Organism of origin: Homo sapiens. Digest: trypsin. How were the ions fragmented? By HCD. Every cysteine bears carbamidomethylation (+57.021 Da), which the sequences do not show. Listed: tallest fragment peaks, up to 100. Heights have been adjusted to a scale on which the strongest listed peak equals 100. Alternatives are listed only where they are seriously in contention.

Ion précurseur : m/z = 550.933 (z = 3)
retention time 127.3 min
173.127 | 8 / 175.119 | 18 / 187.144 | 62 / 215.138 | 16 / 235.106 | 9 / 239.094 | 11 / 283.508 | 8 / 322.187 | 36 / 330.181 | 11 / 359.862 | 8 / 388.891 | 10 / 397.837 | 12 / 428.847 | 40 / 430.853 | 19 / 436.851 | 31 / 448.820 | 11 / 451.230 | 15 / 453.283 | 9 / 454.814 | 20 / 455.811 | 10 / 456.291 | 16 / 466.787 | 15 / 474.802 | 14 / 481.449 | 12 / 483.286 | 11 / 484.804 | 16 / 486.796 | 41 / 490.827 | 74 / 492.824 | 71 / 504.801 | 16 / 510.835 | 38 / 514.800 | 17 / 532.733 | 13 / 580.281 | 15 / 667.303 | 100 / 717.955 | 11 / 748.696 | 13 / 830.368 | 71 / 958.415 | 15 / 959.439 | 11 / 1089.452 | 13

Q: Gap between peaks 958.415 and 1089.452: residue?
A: The match is methionine (M): gap 131.037, residue mass 131.040.

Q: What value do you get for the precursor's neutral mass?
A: 1649.777 Da, the result of (m/z minus 1.00728) times 3.

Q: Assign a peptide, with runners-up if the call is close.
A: TLFSLMQYSEEFR
Confidence: 99%
Next best: none found

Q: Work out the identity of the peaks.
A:
mz,ion
175.119,y1
322.187,y2
451.230,y3
667.303,y5
830.368,y6
958.415,y7
1089.452,y8
215.138,b2
187.144,a2

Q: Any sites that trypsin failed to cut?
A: Count: 0.

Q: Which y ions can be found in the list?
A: y1, y2, y3, y5, y6, y7 and y8.